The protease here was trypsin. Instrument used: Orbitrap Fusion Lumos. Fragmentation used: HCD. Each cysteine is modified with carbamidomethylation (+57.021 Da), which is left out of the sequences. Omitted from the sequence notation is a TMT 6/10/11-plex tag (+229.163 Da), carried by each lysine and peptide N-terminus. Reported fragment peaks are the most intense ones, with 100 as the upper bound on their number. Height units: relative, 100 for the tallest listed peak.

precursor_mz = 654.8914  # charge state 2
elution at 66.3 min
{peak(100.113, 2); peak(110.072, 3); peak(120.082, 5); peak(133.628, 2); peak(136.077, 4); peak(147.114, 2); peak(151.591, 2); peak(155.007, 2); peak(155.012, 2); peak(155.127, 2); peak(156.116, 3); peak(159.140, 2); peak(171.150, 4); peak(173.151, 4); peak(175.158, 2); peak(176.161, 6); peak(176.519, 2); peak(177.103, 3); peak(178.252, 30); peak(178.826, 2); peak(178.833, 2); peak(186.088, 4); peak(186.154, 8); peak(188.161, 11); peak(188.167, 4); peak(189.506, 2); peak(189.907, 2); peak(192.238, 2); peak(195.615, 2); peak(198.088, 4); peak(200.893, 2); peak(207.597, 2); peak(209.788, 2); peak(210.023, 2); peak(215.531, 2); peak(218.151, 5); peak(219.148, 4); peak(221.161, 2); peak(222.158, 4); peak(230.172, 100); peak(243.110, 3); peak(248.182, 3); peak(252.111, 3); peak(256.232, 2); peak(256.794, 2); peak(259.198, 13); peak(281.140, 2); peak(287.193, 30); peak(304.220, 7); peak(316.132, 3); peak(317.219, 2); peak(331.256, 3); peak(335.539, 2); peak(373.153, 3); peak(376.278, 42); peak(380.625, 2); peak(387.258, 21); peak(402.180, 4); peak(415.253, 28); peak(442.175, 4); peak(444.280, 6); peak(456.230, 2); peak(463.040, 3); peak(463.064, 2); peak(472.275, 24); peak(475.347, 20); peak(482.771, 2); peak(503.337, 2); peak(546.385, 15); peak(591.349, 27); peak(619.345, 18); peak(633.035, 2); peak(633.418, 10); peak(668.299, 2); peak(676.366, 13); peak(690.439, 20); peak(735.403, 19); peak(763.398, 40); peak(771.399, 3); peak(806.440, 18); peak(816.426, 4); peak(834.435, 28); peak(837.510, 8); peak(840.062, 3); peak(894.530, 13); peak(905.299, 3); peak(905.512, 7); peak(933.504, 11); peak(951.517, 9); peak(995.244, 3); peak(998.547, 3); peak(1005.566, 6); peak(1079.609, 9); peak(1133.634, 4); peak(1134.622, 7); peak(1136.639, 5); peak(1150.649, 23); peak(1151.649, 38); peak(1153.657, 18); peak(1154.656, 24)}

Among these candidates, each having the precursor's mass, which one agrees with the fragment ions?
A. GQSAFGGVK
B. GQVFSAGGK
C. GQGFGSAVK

Option C. Matching b and y ions: 7 for A, 5 for B and 15 for C.

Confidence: 0.99
Peak assignments:
120.082: F immonium
186.088: internal QG
230.172: whole tag
259.198: a1+
287.193: b1+
376.278: y1+
387.258: a2+
415.253: b2+
444.280: a3+
472.275: b3+
475.347: y2+
546.385: y3+
591.349: a4+
619.345: b4+
633.418: y4+
676.366: b5+
690.439: y5+
735.403: a6+
763.398: b6+
806.440: a7+
816.426: b7-H2O+
834.435: b7+
837.510: y6+
894.530: y7+
905.512: a8+
933.504: b8+
1005.566: y8-NH3+